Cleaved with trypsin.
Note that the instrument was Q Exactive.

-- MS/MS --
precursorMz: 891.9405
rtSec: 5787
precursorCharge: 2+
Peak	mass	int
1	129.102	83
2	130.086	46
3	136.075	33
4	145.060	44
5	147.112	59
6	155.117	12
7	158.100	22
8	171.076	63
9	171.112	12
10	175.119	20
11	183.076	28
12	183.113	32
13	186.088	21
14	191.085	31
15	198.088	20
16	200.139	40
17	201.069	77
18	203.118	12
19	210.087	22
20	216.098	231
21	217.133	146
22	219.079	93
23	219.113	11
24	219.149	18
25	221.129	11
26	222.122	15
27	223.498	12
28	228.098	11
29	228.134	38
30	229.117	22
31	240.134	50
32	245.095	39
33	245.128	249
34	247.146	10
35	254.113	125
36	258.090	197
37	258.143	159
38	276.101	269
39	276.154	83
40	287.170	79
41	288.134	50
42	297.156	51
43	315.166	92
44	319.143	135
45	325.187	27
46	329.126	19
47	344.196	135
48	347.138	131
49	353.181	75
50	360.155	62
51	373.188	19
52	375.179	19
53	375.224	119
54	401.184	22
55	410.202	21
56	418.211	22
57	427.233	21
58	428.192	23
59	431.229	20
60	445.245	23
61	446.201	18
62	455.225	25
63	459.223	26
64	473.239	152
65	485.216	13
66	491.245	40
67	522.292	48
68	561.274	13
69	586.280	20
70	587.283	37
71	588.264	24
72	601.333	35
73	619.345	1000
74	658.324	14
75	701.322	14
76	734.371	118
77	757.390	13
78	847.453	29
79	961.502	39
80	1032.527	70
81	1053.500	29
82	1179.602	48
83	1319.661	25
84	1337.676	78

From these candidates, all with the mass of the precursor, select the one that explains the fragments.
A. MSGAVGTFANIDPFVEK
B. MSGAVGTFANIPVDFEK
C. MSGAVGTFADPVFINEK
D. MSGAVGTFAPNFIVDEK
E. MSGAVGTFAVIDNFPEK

A (MSGAVGTFANIDPFVEK). The b and y ion matches total 15 for A, 12 for B, 10 for C, 10 for D and 10 for E.

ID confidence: very strong, 99%
Ions assigned:
147.112,y1+
276.154,y2+
375.224,y3+
522.292,y4+
619.345,y5+
734.371,y6+
847.453,y7+
961.502,y8+
1032.527,y9+
1179.602,y10+
1337.676,y12+
219.079,b2+
276.101,b3+
347.138,b4+
446.201,b5+
129.102,y1-H2O+
130.086,y1-NH3+
258.143,y2-H2O+
601.333,y5-H2O+
1319.661,y12-H2O+
201.069,b2-H2O+
258.090,b3-H2O+
329.126,b4-H2O+
428.192,b5-H2O+
485.216,b6-H2O+
191.085,a2+
319.143,a4+
418.211,a5+
145.060,internal SG
171.112,internal AV
186.088,internal AN
198.088,internal SGA-H2O
200.139,internal NI-CO
216.098,internal SGA
217.133,internal PF-CO
219.113,internal FA
219.149,internal FV-CO
228.134,internal NI
229.117,internal ID
245.128,internal PF
247.146,internal FV
315.166,internal SGAV
344.196,internal PFV
360.155,internal DPF
459.223,internal DPFV
473.239,internal IDPF